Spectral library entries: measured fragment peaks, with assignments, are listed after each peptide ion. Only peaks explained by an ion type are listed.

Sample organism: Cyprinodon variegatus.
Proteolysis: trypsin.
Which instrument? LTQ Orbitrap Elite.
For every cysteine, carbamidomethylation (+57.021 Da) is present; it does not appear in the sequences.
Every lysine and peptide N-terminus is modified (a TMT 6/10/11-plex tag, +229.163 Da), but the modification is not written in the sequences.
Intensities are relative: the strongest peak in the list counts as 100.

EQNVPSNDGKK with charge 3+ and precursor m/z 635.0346
[
230.170 (100) intact tag
331.217 (13) a1
359.213 (28) b1
376.275 (21) y1
395.781 (37) y3++
487.272 (24) b2
573.319 (17) a3
601.314 (81) b3
672.388 (31) a4
700.382 (20) b4
790.555 (13) y3
1106.648 (9) y6
1203.713 (76) y7
1903.082 (48) parent
]
How sure: very strong

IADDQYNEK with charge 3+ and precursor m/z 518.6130
[
101.071 (6) Q immonium
136.076 (100) Y immonium
230.171 (47) intact tag
231.061 (3) internal DD
315.260 (14) a1
343.255 (31) b1
376.276 (36) y1
386.297 (4) a2
414.292 (23) b2
487.308 (9) y2-H2O
505.319 (26) y2
529.319 (53) b3
602.335 (21) y3-NH3
619.362 (37) y3
644.346 (83) b4
744.409 (21) a5
765.400 (5) y4-NH3
772.405 (25) b5
782.426 (6) y4
]
How sure: very strong

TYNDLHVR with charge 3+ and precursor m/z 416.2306
[
110.071 (51) H immonium
136.076 (36) Y immonium
158.092 (6) y1-NH3
175.119 (55) y1
209.140 (18) internal HV-CO
230.170 (48) intact tag
237.135 (13) internal HV
274.188 (41) y2
303.223 (15) a1
331.218 (51) b1
394.219 (9) y3-NH3
411.246 (100) y3
466.286 (11) a2
494.281 (29) b2
524.330 (13) y4
608.325 (18) b3
706.327 (7) b4-NH3
723.350 (43) b4
]
How sure: very strong

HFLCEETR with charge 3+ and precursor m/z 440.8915
[
120.081 (65) F immonium
175.119 (16) y1
230.170 (40) intact tag
276.167 (18) y2
339.234 (42) a1
367.229 (100) b1
486.302 (11) a2
514.297 (28) b2
534.252 (12) y4
694.282 (26) y5
]
How sure: very strong

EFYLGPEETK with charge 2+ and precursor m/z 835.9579
[
230.170 (100) intact tag
331.218 (27) a1
359.213 (43) b1
376.276 (28) y1
477.323 (15) y2
478.288 (13) a2
506.282 (62) b2
641.348 (16) a3
669.345 (67) b3
782.423 (18) b4
832.458 (17) y5
889.476 (28) y6
]
How sure: very strong